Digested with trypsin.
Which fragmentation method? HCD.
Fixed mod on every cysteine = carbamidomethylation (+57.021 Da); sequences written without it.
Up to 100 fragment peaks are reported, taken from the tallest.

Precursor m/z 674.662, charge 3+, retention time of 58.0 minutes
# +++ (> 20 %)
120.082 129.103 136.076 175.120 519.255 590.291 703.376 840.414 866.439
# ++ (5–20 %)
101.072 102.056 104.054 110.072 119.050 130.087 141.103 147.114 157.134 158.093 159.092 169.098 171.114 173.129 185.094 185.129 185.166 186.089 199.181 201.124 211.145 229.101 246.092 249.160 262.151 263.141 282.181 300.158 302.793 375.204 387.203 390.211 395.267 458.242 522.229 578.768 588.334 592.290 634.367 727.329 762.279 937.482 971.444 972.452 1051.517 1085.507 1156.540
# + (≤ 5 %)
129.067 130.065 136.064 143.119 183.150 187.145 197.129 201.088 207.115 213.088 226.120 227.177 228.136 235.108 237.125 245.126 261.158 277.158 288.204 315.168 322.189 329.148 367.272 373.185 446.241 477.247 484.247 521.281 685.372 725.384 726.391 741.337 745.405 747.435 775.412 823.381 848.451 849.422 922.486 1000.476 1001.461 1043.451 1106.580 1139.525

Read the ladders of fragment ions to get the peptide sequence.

Precursor m/z 674.662, charge 3+, neutral mass 2020.964 Da.

y-ion series, C-terminus onward, starting at 19.018 (water plus a proton):
y1 175.120: +156.102 = R
y2 262.151: +87.031 = S
y3 390.211: +128.060 = Q
y4 519.255: +129.044 = E
y5 590.291: +71.036 = A
y6 703.376: +113.085 = L/I
y7 866.439: +163.063 = Y
y8 937.482: +71.043 = A
y9 1051.517: +114.035 = N
End of the y ladder to MH+: 970.45 = a stretch that the mass alone does not identify

b series, read from the N-terminus, beginning at a proton (1.007):
b2 211.145: +210.138 = a gap that may be L/I + P (this step gives no order)
b3 282.181: +71.036 = A
b4 395.267: +113.086 = L/I
b 725.384: +330.117 = a stretch that the mass alone does not identify
b 840.414: +115.030 = D
b 971.444: +131.030 = M
b 1085.507: +114.063 = N
b 1156.540: +71.033 = A

Sequence with mass gaps: <gap 210.138>AL<gap 330.117>DMNAYLAEQSR. Each L may be isoleucine.

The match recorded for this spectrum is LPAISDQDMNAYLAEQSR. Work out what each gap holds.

210.138 Da is LP, whose residues add up to 210.137.
330.117 Da is SDQ, whose residues add up to 330.118.
Whole peptide: calculated 2020.952 Da, measured 2020.964.

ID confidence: very strong, 99%
Annotated peaks: 175.120: y1, 262.151: y2, 390.211: y3, 519.255: y4, 590.291: y5, 703.376: y6, 866.439: y7, 937.482: y8, 1051.517: y9, 211.145: b2, 282.181: b3, 395.267: b4, 725.384: b7, 840.414: b8, 971.444: b9, 1085.507: b10, 1156.540: b11, 158.093: y1-NH3, 245.126: y2-NH3, 373.185: y3-NH3, 685.372: y6-H2O, 849.422: y7-NH3, 823.381: b8-NH3, 183.150: a2, 367.272: a4, 141.103: int(PA-CO), 157.134: int(AI-CO), 169.098: int(PA), 173.129: int(IS-CO), 185.129: int(AI), 186.089: int(NA), 201.088: int(AE), 201.124: int(IS), 207.115: int(AY-CO), 235.108: int(AY), 246.092: int(MN), 249.160: int(YL-CO), 277.158: int(YL), 329.148: int(AEQ), 101.072: immonium Q, 102.056: immonium E, 104.054: immonium M, 136.076: immonium Y, 972.452: b9 isotope